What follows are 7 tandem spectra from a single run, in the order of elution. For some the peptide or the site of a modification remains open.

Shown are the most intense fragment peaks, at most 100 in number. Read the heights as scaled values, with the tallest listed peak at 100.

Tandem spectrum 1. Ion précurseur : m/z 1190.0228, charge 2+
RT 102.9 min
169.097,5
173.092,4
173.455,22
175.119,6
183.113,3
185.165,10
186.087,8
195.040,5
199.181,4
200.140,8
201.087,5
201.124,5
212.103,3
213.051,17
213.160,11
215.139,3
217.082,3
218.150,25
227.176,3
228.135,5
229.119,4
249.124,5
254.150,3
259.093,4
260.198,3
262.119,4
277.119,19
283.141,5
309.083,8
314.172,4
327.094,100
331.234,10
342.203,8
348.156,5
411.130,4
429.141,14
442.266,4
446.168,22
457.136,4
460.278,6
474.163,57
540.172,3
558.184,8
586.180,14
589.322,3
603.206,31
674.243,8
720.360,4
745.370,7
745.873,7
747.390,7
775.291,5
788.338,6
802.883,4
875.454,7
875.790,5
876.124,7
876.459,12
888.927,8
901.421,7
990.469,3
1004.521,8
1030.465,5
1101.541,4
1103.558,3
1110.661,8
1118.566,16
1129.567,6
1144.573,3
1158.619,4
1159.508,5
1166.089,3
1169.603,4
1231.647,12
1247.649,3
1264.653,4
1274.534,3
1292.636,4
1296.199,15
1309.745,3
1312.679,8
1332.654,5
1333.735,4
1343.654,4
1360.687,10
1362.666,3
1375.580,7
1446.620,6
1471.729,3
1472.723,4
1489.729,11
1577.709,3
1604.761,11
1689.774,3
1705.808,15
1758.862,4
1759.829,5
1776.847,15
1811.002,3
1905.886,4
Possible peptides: {"DN(-17.03)NFEATDEELNQRMEEIAK": "65%", "DNN(-17.03)FEATDEELNQRMEEIAK": "5%"}
The peaks do not settle the modification site.
Labelled peaks, taking the likeliest candidate: 173.09: internal AT | 195.04: b2-H2O | 200.14: y2-H2O | 201.09: internal EA | 201.12: y2-NH3 | 213.05: b2 | 217.08: internal TD | 218.15: y2 | 228.14: internal LN | 249.12: internal FE-CO | 259.09: internal EE | 262.12: internal NF | 277.12: internal FE | 309.08: b3-H2O | 314.17: internal EIA | 327.09: b3 | 331.23: y3 | 348.16: internal FEA | 442.27: y4-H2O | 446.17: a4 | 457.14: b4-NH3 | 460.28: y4 | 474.16: b4 | 586.18: b5-NH3 | 589.32: y5 | 603.21: b5 | 674.24: b6 | 720.36: y6 | 745.37: y12++ | 745.87: y12++ isotope | 775.29: b7 | 802.88: y13++ | 876.46: y7 | 888.93: y15++ | 1004.52: y8 | 1101.54: y9-NH3 | 1118.57: y9 | 1231.65: y10 | 1343.65: y11-NH3 | 1360.69: y11 | 1471.73: y12-H2O | 1472.72: y12-H2O isotope | 1489.73: y12 | 1604.76: y13 | 1705.81: y14 | 1759.83: y15-NH3 | 1776.85: y15 | 1905.89: y16

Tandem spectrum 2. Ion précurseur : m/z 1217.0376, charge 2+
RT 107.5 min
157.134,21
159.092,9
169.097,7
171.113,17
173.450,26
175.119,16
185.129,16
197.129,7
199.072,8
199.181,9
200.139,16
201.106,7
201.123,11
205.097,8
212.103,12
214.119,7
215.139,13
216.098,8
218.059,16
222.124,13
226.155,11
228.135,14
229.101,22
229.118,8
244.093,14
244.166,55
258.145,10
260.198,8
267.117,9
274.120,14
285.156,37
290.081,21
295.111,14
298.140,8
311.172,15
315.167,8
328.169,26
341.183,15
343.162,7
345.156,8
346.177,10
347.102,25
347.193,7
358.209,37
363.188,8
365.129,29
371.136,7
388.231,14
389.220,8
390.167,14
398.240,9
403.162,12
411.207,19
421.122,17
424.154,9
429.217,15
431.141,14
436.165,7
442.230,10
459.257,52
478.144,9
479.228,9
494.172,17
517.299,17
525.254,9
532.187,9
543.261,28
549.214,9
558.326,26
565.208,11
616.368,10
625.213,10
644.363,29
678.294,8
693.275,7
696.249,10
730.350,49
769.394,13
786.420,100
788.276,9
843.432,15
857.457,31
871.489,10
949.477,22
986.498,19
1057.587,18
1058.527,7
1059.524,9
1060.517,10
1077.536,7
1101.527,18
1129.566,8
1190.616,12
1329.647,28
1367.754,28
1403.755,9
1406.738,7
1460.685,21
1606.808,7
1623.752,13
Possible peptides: {"AIFGC(+57.02)EMYMIDDEAPMVTNPK selected as M+1": "99%"}
Labelled peaks: 157.13: a2 | 185.13: b2 | 226.16: y2-H2O | 244.17: y2 | 298.14: internal EAP | 315.17: internal VTN | 328.17: internal PMV | 341.18: y3-NH3 | 347.10: internal GC(+57.02)E | 358.21: y3 | 365.13: internal FGC(+57.02) | 389.22: b4 | 421.12: internal C(+57.02)EM | 424.15: internal EMY | 429.22: internal PMVT | 431.14: internal DDEA | 442.23: y4-NH3 | 459.26: y4 | 478.14: internal GC(+57.02)EM | 494.17: internal FGC(+57.02)E | 543.26: internal PMVTN | 558.33: y5 | 678.29: b6 | 769.39: y7-NH3 | 786.42: y7 | 857.46: y8 | 986.50: y9 | 1101.53: y10 | 1329.65: y12 | 1460.69: y13 | 1623.75: y14

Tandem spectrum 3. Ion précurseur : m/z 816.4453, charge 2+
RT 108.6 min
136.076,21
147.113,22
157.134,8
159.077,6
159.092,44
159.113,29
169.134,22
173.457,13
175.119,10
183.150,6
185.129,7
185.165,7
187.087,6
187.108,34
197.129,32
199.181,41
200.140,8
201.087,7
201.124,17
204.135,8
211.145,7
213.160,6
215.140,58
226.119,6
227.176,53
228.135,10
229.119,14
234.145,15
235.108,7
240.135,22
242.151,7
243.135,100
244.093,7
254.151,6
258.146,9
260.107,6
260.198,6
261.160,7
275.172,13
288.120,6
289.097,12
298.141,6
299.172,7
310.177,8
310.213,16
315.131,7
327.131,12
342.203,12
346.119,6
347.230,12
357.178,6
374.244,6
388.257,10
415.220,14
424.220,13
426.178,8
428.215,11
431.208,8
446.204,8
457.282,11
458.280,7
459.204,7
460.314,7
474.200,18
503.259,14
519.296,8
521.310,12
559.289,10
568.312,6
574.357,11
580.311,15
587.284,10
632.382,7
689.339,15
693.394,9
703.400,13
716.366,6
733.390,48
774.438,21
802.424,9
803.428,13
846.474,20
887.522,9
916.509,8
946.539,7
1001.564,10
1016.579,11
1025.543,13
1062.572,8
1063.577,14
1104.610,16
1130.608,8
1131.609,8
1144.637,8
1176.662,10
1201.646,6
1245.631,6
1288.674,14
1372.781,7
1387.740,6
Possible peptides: {"IEVSAENLAENLLSK selected as M+2": "99%"}
Labelled peaks: 147.11: y1 | 215.14: a2 | 234.15: y2 | 240.14: internal VSA-H2O | 243.14: b2 | 258.15: internal VSA | 288.12: internal SAE | 299.17: internal NLA | 315.13: internal AEN | 342.20: b3 | 347.23: y3 | 357.18: internal ENL | 428.22: internal AENL | 460.31: y4 | 574.36: y5 | 703.40: y6 | 774.44: y7 | 887.52: y8 | 1001.56: y9 | 1130.61: y10 | 1131.61: y10 isotope | 1201.65: y11 | 1288.67: y12 | 1387.74: y13

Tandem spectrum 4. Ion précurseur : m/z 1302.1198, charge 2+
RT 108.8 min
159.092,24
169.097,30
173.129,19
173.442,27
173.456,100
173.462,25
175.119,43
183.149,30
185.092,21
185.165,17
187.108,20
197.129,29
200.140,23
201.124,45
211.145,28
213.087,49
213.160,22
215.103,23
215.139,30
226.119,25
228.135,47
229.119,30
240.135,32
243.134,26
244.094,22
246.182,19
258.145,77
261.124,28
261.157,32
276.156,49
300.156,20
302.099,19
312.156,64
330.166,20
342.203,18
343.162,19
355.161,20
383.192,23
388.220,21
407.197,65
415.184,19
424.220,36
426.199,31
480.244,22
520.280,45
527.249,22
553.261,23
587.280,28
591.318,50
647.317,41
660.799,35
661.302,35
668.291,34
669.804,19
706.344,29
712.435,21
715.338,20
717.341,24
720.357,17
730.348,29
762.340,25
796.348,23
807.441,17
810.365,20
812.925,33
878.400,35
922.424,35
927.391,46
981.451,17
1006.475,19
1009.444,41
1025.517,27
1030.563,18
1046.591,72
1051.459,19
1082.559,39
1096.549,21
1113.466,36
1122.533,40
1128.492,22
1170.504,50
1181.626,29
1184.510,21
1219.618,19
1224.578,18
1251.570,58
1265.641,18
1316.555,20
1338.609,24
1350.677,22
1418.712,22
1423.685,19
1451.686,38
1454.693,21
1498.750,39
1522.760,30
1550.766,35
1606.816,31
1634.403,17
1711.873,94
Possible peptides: {"AEETRQYMLESIVETDDALMEK selected as M+2": "90%"}
Labelled peaks: 258.15: y2-H2O | 276.16: y2 | 300.16: internal DAL | 302.10: internal DDA | 312.16: internal LES-H2O | 330.17: internal LES | 342.20: internal IVE | 407.20: y3 | 415.18: internal DDAL | 520.28: y4 | 587.28: b5 | 591.32: y5 | 660.80: b11-H2O++ | 661.30: b11-H2O++ isotope | 669.80: b11++ | 706.34: y6 | 715.34: b6 | 717.34: b12-H2O++ | 878.40: b7 | 922.42: y8 | 981.45: a8 | 1009.44: b8 | 1051.46: y9 | 1122.53: b9 | 1251.57: b10 | 1338.61: b11 | 1423.69: a12 | 1451.69: b12 | 1522.76: a13 | 1550.77: b13

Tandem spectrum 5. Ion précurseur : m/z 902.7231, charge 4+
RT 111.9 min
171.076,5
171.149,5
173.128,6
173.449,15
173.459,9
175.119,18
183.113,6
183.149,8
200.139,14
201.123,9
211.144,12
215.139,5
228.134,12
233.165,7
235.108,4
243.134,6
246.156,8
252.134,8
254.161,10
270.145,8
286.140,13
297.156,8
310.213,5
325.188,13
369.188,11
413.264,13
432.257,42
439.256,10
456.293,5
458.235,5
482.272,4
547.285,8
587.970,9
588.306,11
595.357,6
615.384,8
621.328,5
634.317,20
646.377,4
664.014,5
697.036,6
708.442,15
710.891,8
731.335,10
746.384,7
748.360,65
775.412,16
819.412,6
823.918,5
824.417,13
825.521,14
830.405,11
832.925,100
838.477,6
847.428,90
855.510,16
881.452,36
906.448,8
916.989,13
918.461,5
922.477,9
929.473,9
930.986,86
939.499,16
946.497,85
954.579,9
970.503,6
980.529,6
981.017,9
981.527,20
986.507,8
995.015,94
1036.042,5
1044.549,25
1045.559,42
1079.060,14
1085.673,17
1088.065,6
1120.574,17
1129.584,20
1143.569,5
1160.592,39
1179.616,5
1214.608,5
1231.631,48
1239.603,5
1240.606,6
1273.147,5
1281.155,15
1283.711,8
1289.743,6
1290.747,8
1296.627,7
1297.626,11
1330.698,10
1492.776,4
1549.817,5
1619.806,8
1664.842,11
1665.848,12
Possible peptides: {"RPDILLFVNNTHEDPVQVSTVADVVVNSDSVAR selected as M+2": "99%"}
Labelled peaks: 173.13: internal TV-CO | 175.12: y1 | 183.11: internal TV-H2O | 200.14: internal VQ-CO | 201.12: internal TV | 228.13: internal VQ | 246.16: y2 | 254.16: b2 | 286.14: internal VAD | 325.19: internal PVQ | 369.19: b3 | 432.26: y4 | 439.26: internal PDIL | 482.27: b4 | 547.29: y5 | 587.97: b15+++ | 588.31: b15+++ isotope | 595.36: b5 | 634.32: y6 | 708.44: b6 | 710.89: b12++ | 731.34: y7-NH3 | 748.36: y7 | 775.41: b13++ | 823.92: b14-H2O++ | 824.42: b14-NH3++ | 830.41: y8-NH3 | 832.93: b14++ | 838.48: b7-NH3 | 847.43: y8 | 855.51: b7 | 881.45: b15++ | 922.48: b16-NH3++ | 929.47: y9-NH3 | 930.99: b16++ | 946.50: y9 | 954.58: b8 | 986.51: b17-NH3++ | 995.02: b17++ | 1036.04: b18-NH3++ | 1044.55: b18++ | 1045.56: y10 | 1079.06: b19-H2O++ | 1088.07: b19++ | 1129.58: b20-H2O++ | 1143.57: y11-NH3 | 1160.59: y11 | 1179.62: b21-NH3++ | 1214.61: y12-NH3 | 1231.63: y12 | 1281.16: b23++ | 1283.71: b11 | 1330.70: y13 | 1549.82: b13 | 1664.84: b14 | 1665.85: b14 isotope

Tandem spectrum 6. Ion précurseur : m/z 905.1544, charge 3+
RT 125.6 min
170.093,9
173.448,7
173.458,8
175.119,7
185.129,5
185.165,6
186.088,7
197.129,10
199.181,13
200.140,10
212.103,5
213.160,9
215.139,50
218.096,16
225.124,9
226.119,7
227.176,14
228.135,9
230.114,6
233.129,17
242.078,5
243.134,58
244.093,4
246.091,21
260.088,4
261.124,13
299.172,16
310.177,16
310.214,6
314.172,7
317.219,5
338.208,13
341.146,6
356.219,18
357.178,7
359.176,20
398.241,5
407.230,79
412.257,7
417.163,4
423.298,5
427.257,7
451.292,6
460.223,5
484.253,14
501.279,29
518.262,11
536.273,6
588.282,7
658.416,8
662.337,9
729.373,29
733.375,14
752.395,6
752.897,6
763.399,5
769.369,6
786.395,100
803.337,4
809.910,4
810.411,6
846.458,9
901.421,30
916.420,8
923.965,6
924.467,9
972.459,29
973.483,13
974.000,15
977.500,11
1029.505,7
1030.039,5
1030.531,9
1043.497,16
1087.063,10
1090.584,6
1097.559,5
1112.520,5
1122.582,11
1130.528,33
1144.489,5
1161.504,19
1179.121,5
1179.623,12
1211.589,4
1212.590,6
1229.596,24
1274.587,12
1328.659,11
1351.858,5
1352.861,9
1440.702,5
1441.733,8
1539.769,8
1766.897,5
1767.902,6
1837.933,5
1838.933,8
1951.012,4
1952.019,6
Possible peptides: {"ELILANIVIDDNREVIENLEPYK selected as M+1": "99%"}
Labelled peaks: 215.14: a2 | 225.12: b2-H2O | 243.13: b2 | 299.17: internal LAN | 310.18: y2 | 338.21: b3-H2O | 356.22: b3 | 357.18: internal IEN | 398.24: internal ANIV | 407.23: y3 | 412.26: internal ILAN | 451.29: b4-H2O | 518.26: y4-H2O | 536.27: y4 | 752.40: y12++ | 752.90: y12++ isotope | 763.40: y6 | 809.91: y13++ | 810.41: y13++ isotope | 923.97: y15++ | 924.47: y15++ isotope | 1030.04: y17++ | 1087.06: y18++ | 1122.58: y19++ | 1179.12: y20++ | 1179.62: y20++ isotope

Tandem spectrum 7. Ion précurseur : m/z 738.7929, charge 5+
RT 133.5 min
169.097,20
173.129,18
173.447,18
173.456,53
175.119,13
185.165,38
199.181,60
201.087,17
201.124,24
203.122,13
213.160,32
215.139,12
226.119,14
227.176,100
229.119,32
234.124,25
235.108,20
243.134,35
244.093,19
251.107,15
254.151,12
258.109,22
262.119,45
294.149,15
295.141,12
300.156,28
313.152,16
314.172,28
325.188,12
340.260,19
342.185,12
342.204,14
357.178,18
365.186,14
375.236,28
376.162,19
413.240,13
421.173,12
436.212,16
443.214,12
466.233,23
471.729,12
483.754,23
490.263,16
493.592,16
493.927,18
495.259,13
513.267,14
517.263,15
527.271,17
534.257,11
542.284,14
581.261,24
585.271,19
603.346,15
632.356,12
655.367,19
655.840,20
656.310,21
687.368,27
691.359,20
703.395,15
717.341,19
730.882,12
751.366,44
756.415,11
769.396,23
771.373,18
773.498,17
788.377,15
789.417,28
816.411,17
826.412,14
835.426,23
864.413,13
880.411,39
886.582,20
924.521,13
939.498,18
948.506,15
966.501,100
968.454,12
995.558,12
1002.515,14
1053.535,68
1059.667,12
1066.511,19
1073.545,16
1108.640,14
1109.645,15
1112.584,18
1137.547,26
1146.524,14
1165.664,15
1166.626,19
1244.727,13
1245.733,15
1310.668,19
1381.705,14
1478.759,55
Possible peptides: {"NFNPLMATAADLVIVEALEVVPAGSLSPEHLDISR selected as M+1": "50%", "NFNPLMATAADVVIVEALEIVPAGSLSPEHLDISR selected as M+1": "40%"}
The fragments do not clearly separate these candidates.
Labelled peaks, taking the likeliest candidate: 175.12: y1 | 226.12: internal PAG | 234.12: a2 | 258.11: internal AAD | 262.12: b2 | 300.16: internal ADL | 313.15: internal PAGS | 314.17: internal EAL | 325.19: internal NPL | 342.19: internal PLM | 342.20: internal IVE | 375.24: y3 | 376.16: b3 | 413.24: internal IVEA | 443.21: internal EALE | 483.75: y8++ | 490.26: y4 | 493.59: y14+++ | 493.93: y14+++ isotope | 513.27: internal PAGSLS | 527.27: y9++ | 603.35: y5 | 655.84: y12++ | 691.36: y13++ | 717.34: b6 | 730.88: y14-H2O++ | 788.38: b7 | 789.42: y15++ | 966.50: y8 | 1053.54: y9 | 1146.52: b11 | 1166.63: y10 | 1310.67: y12 | 1381.71: y13 | 1478.76: y14

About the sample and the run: The sample originates from Fusobacterium nucleatum subsp. nucleatum ATCC 23726. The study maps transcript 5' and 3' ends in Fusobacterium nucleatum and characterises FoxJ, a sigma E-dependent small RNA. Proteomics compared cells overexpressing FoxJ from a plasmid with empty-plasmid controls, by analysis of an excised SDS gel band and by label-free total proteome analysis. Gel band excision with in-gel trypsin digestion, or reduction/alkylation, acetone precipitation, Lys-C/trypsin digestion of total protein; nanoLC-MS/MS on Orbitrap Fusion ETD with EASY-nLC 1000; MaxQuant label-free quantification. Peptides were produced with trypsin as the protease. Instrument = Orbitrap Fusion; fragmentation = HCD.